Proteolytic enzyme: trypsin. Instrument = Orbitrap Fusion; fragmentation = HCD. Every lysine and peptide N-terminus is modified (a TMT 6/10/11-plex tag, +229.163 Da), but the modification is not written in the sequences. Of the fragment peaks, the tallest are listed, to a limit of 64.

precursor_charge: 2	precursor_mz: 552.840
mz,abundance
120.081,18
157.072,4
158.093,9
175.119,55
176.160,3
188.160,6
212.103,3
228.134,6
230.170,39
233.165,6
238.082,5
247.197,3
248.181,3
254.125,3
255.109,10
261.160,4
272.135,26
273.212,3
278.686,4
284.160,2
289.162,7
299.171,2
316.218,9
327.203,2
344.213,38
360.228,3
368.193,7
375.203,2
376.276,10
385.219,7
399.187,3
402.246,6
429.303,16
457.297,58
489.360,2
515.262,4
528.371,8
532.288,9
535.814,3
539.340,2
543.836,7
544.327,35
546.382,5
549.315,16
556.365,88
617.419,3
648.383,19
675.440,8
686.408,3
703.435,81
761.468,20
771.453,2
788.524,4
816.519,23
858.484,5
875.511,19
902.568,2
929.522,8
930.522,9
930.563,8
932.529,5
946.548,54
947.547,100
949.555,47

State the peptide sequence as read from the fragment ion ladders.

Precursor: m/z 552.840; charge: 2+; neutral mass: 1103.665 Da.

y ladder as read from the C-terminus, with water plus a proton (19.018) as the base:
y1 175.119: +156.101 = R
y2 289.162: +114.043 = N
y3 402.246: +113.084 = L/I
y4 549.315: +147.069 = F
y5 648.383: +99.068 = V
y6 761.468: +113.085 = L/I
Subtracting the last y ion from MH+: 343.20 = N with the terminal +229.16

Series: b; read from: N-terminus; start: a proton (1.007):
b1 344.213: +343.206 = N with the terminal +229.16
b2 457.297: +113.084 = L/I
b3 556.365: +99.068 = V
b4 703.435: +147.070 = F
b5 816.519: +113.084 = L/I
b6 930.563: +114.044 = N
Interval from the last b ion to the full peptide (MH+ less H2O): 156.10 = R

The sequence assigned to this spectrum is NLVFLNR, and its computed mass is 1103.665 Da. Telling L from I takes more than these masses.

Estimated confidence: high
Peak annotations:
- 556.37: b3
- 703.44: b4
- 457.30: b2
- 175.12: y1
- 230.17: intact tag
- 344.21: b1
- 544.33: prec-NH3++
- 272.14: y2-NH3
- 816.52: b5
- 761.47: y6
- 648.38: y5
- 120.08: imm. F
- 429.30: a2
- 549.32: y4
- 316.22: a1
- 158.09: y1-NH3
- 532.29: y4-NH3
- 528.37: a3
- 675.44: a4
- 930.56: b6
- 385.22: y3-NH3
- 543.84: prec-H2O++
- 289.16: y2
- 402.25: y3
- 233.17: int(FL-CO)
- 228.13: int(LN)
- 261.16: int(FL)
- 788.52: a5
- 360.23: int(LVF)
- 686.41: b4-NH3
- 902.57: a6
- 539.34: b3-NH3
- 375.20: int(FLN)